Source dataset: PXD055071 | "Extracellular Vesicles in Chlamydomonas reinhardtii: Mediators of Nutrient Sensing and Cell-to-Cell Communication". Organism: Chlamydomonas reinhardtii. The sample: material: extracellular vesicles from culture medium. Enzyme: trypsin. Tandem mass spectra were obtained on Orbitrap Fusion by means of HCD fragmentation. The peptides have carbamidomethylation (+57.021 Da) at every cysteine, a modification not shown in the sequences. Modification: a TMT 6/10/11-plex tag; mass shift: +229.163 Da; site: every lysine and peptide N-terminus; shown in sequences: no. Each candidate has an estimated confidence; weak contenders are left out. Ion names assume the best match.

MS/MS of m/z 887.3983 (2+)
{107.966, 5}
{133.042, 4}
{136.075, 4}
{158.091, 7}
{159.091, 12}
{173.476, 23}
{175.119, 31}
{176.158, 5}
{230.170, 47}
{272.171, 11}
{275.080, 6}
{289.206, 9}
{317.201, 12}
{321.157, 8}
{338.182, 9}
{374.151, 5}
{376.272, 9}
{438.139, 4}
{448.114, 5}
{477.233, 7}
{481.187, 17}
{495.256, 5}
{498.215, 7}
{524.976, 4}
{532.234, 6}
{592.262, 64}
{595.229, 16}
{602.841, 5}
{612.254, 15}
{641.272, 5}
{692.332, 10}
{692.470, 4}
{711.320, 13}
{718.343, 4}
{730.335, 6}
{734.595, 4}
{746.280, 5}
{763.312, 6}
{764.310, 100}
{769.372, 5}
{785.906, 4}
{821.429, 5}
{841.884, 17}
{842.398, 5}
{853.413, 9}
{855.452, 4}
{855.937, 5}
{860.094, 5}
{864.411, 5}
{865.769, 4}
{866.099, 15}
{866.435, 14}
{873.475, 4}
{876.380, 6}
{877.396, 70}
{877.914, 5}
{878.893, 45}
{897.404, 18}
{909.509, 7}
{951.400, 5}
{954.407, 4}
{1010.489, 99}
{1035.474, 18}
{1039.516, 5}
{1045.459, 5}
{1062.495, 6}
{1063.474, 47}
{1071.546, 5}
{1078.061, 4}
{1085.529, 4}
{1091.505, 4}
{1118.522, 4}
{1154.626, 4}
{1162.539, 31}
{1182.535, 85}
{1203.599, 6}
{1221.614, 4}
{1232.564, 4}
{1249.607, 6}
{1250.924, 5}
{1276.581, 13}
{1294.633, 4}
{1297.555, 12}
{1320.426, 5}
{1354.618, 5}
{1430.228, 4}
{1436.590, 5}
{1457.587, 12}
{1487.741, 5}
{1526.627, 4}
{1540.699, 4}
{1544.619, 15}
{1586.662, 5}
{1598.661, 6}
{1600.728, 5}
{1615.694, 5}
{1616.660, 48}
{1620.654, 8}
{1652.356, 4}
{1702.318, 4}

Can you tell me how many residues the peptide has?
Number of residues: 12.

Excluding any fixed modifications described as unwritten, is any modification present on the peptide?
The answer is no.

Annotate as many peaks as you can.
y1 +R 175.119, y2 +Y 338.182, y3 +C 498.215, y4 +N 612.254, y5 +V 711.320, y6 +W 897.404, y7 +L 1010.489, y9 +GD 1182.535, y10 +D 1297.555, y11 +C 1457.587, b1 +S 317.201, b2 +C 477.233, b3 +D 592.262, b5 +GD 764.310, b6 +L 877.396, b7 +W 1063.474, b8 +V 1162.539, b9 +N 1276.581, b10 +C 1436.590, y1-NH3 158.091, y2-NH3 321.157, y3-NH3 481.187, y4-NH3 595.229, b7-H2O 1045.459, a1 289.206, a7 1035.474, prec-NH3^2 878.893, internal NC 275.080, internal VNC 374.151, internal CDGD 448.114, immonium C(cam) 133.042, immonium Y 136.075, immonium W 159.091, whole tag 230.170

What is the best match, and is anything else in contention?
SCDGDLWVNCYR (0.99)

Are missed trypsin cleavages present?
Zero.

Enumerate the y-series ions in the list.
y1, y2, y3, y4, y5, y6, y7, y9, y10 and y11.